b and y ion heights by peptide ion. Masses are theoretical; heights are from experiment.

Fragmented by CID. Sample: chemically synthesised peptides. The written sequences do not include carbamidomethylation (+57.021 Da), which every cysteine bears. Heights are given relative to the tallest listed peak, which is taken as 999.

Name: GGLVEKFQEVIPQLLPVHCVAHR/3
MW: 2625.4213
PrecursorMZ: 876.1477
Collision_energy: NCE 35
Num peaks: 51
312.178 33 y_2
327.203 17 b_4
366.208 14 b_7(2+)
383.215 44 y_3
390.190 38 y_6(2+)
430.237 21 b_8(2+)
439.724 29 y_7(2+)
456.245 55 b_5
482.283 45 y_4
488.251 207 y_8(2+)
494.759 18 b_9(2+)
544.293 84 b_10(2+)
544.793 84 y_9(2+)
584.340 37 b_6
601.335 82 y_10(2+)
642.314 130 y_5
649.361 51 b_12(2+)
665.364 32 y_11(2+)
713.390 670 b_13(2+)
713.890 670 y_12(2+)
731.409 183 b_7
769.932 307 b_14(2+)
770.432 307 y_13(2+)
779.373 200 y_6
819.967 273 y_14(2+)
826.475 124 b_15(2+)
859.467 255 b_8
878.441 16 y_7
884.488 19 y_15(2+)
924.535 43 b_17(2+)
948.517 166 y_16(2+)
975.494 999 y_8
988.510 132 b_9
1022.051 380 y_17(2+)
1086.099 253 y_18(2+)
1087.578 340 b_10
1088.578 280 y_9
1122.614 113 b_20(2+)
1150.620 145 y_19(2+)
1200.154 47 y_20(2+)
1200.662 693 b_11
1201.662 480 y_10
1226.662 145 b_22(2+)
1256.697 13 y_21(2+)
1297.715 7 b_12
1329.721 29 y_11
1425.774 23 b_13
1426.774 223 y_12
1538.858 26 b_14
1539.858 20 y_13
1651.942 51 b_15

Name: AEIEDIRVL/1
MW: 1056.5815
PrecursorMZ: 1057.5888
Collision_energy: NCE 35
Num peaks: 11
387.271 97 y_3
443.214 15 b_4
500.355 999 y_4
558.241 29 b_5
615.382 107 y_5
671.325 38 b_6
744.425 20 y_6
827.426 284 b_7
857.509 434 y_7
926.494 158 b_8
986.552 5 y_8

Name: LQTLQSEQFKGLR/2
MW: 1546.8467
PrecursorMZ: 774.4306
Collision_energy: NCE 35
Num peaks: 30
242.150 98 b_2
288.203 28 y_2
343.198 148 b_3
345.224 323 y_3
439.248 54 y_7(2+)
456.282 72 b_4
473.319 191 y_4
482.764 17 y_8(2+)
546.793 63 y_9(2+)
584.340 47 b_5
602.322 26 b_10(2+)
603.336 220 y_10(2+)
620.388 235 y_5
653.859 999 y_11(2+)
671.372 43 b_6
687.375 35 b_12(2+)
717.889 185 y_12(2+)
748.446 355 y_6
800.415 37 b_7
877.489 219 y_7
928.473 38 b_8
964.521 843 y_8
1075.542 235 b_9
1092.580 603 y_9
1203.637 71 b_10
1205.664 194 y_10
1260.658 20 b_11
1306.711 391 y_11
1373.742 94 b_12
1434.770 1 y_12

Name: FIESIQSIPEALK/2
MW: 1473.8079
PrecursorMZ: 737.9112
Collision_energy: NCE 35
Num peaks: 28
260.197 12 y_2
261.160 55 b_2
331.234 26 y_3
379.226 1 y_7(2+)
390.202 54 b_3
443.256 59 y_8(2+)
460.277 27 y_4
477.234 52 b_4
499.798 5 y_9(2+)
543.314 2 y_10(2+)
557.329 999 y_5
590.318 107 b_5
607.835 85 y_11(2+)
664.377 10 y_12(2+)
670.413 160 y_6
718.377 99 b_6
757.445 349 y_7
805.409 72 b_7
885.504 566 y_8
918.493 149 b_8
998.588 76 y_9
1015.546 4 b_9
1085.620 144 y_10
1144.589 8 b_10
1214.663 143 y_11
1215.626 95 b_11
1327.747 1 y_12
1328.710 27 b_12

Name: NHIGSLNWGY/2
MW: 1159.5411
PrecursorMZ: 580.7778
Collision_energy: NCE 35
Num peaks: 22
182.081 195 y_1
239.103 472 y_2
252.109 70 b_2
255.127 1 b_5(2+)
365.193 82 b_3
368.690 11 b_7(2+)
422.215 74 b_4
425.182 417 y_3
461.730 191 b_8(2+)
490.241 780 b_9(2+)
509.247 86 b_5
523.756 16 y_9(2+)
539.225 201 y_4
622.331 224 b_6
652.309 61 y_5
736.374 719 b_7
739.341 31 y_6
796.362 65 y_7
909.446 62 y_8
922.453 999 b_8
979.474 601 b_9
1046.505 2 y_9

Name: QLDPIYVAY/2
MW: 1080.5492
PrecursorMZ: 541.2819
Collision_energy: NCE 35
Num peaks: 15
182.081 626 y_1
242.150 26 b_2
253.118 469 y_2
352.187 145 y_3
357.177 51 b_3
454.230 24 b_4
515.250 143 y_4
567.314 86 b_5
628.334 11 y_5
725.387 51 y_6
730.377 291 b_6
829.445 919 b_7
840.414 15 y_7
900.483 999 b_8
953.498 5 y_8

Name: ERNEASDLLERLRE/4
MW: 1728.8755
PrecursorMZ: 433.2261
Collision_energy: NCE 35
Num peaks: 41
148.060 28 y_1
200.601 12 b_3(2+)
209.126 8 y_3(2+)
265.122 24 b_4(2+)
272.496 15 y_6(3+)
287.177 40 y_4(2+)
300.640 81 b_5(2+)
304.162 74 y_2
310.191 56 y_7(3+)
344.156 43 b_6(2+)
348.533 73 y_8(3+)
351.698 137 y_5(2+)
377.544 224 y_9(3+)
400.194 39 b_3
401.223 113 y_10(3+)
401.670 113 b_7(2+)
408.240 569 y_6(2+)
417.246 50 y_3
438.553 6 b_11(3+)
444.237 24 y_11(3+)
458.212 19 b_8(2+)
464.782 403 y_7(2+)
476.248 14 b_12(3+)
482.251 7 y_12(3+)
514.754 42 b_9(2+)
522.296 999 y_8(2+)
528.281 44 b_13(3+)
529.237 67 b_4
565.812 941 y_9(2+)
573.347 3 y_4
579.275 11 b_10(2+)
600.274 66 b_5
601.330 142 y_10(2+)
657.326 7 b_11(2+)
665.852 43 y_11(2+)
687.306 11 b_6
702.389 2 y_5
791.918 1 b_13(2+)
800.924 1 y_13(2+)
802.333 11 b_7
915.417 2 b_8

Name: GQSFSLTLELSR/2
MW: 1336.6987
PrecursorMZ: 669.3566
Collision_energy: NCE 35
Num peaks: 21
262.151 383 y_2
273.119 114 b_3
375.235 431 y_3
416.250 18 y_7(2+)
420.188 108 b_4
504.278 999 y_4
507.220 97 b_5
576.817 193 y_10(2+)
617.362 485 y_5
620.304 299 b_6
640.846 583 y_11(2+)
718.409 912 y_6
721.352 162 b_7
831.493 444 y_7
834.436 294 b_8
918.525 984 y_8
963.478 236 b_9
1065.594 648 y_9
1076.562 519 b_10
1152.626 995 y_10
1163.594 146 b_11